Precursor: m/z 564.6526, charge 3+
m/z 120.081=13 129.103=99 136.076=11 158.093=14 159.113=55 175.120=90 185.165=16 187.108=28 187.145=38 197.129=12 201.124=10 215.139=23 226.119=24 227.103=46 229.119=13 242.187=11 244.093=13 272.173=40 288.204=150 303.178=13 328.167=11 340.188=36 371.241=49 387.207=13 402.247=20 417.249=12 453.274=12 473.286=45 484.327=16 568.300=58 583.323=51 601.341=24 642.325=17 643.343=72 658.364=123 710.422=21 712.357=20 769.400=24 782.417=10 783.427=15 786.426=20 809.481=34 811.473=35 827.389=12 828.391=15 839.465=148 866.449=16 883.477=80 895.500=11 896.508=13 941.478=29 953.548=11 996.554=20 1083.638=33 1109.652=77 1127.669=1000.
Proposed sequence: LKPEILDPQGQAVQR (0.99)
Modified residues: none; Intensity explained: 18%; Cleavages seen: 9 of 14; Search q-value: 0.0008; From protein: Phosphoribosylformylglycinamidine synthase subunit PurS (purS, A0ABY3Z3E5); Protein positions: 10-24; Protein's organism: Streptomyces rimosus; Measured neutral mass: 1690.936 Da
What each peak is: 175.120 = y1; 303.178 = y2; 402.247 = y3; 473.286 = y4; 601.341 = y5; 658.364 = y6; 786.426 = y7; 883.477 = y8; 242.187 = b2; 809.481 = b7; 158.093 = y1-NH3; 769.400 = y7-NH3; 866.449 = y8-NH3

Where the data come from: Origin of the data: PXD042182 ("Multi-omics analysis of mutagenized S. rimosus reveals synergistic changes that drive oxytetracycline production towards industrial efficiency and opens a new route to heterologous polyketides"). The specimen is from Streptomyces rimosus subsp. rimosus. Sample details: material: cells. The proteins had been digested by trypsin. Mass spectrometer: Q Exactive HF. Processing: isotope clusters collapsed and converted to charge 1; other peaks left as measured.